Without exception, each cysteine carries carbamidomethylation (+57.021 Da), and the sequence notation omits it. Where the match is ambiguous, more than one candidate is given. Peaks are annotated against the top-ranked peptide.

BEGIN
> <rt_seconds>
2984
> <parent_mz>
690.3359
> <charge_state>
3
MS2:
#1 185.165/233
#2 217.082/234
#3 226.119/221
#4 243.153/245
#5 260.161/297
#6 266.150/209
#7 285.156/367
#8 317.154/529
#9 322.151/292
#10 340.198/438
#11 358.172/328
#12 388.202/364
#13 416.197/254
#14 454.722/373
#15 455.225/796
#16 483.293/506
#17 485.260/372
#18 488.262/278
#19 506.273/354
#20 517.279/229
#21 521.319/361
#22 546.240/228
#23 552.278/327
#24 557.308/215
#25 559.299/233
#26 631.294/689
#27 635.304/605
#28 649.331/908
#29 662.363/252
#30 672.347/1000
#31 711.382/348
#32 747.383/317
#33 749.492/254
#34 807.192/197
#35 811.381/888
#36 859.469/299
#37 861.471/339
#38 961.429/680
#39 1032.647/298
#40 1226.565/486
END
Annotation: 358.172 y(3), 455.225 y(4), 552.278 y(5), 649.331 y(6), 285.156 b(4), 416.197 b(5), 961.429 b(10), 1226.565 b(13), 388.202 a(5), 266.150 internal PPA, 517.279 internal PPPPQ, 546.240 internal PPFGM(ox), 557.308 internal PPAPPP
Peptide matches:
#1 GVAGMPPFGM(ox)PPAPPPPPPQN | 0.90
PTMs: oxidation on M10 | Calculated monoisotopic mass: 2067.9910 Da | Share of listed intensity explained: 34%

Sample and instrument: The sample was prepared from Homo sapiens. Recorded for this sample: strain: hiPSC22; material: cells; treatment: interferon gamma; dose: 40 ng/mL; time: 72 hours; extract: MHC class I immunoprecipitation (W6/32). Enzyme: none (no digestion step). Data acquired on Q Exactive HF.